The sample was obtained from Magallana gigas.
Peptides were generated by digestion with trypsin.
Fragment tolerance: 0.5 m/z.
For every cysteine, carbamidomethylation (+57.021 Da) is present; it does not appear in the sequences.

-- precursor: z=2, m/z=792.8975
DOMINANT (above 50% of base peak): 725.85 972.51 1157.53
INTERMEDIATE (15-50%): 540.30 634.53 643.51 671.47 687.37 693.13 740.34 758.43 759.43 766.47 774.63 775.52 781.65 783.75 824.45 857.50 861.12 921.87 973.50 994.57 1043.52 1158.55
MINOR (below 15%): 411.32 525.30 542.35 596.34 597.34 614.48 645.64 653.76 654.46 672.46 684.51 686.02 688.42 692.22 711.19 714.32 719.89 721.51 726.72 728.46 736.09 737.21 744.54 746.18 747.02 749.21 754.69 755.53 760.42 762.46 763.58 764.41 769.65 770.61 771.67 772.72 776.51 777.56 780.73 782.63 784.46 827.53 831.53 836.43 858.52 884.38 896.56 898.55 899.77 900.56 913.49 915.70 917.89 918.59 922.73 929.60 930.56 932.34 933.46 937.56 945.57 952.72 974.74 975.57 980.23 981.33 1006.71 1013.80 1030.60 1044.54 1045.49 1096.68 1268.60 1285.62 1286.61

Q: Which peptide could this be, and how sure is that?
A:
- ISVQNADVAFETYK (prob. 99%)

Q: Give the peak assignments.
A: y3 or b4-NH3 (411.32), b5-NH3 (525.30), y4 (540.30), b5 (542.35), b6-NH3 (596.34), y11++ (643.51), y5 (687.37), y5 13C (688.42), b7 (728.46), y6 (758.43), y6 13C (759.43), precursor-H2O++ (783.75), b8 (827.53), y7 (857.50), y7 13C (858.52), b9 (898.55), y8 (972.51), y8 13C (973.50), y9 (1043.52), y9 13C (1044.54), y10 (1157.53), y10 13C (1158.55), y11-NH3 (1268.60), y11 (1285.62), y11 13C (1286.61)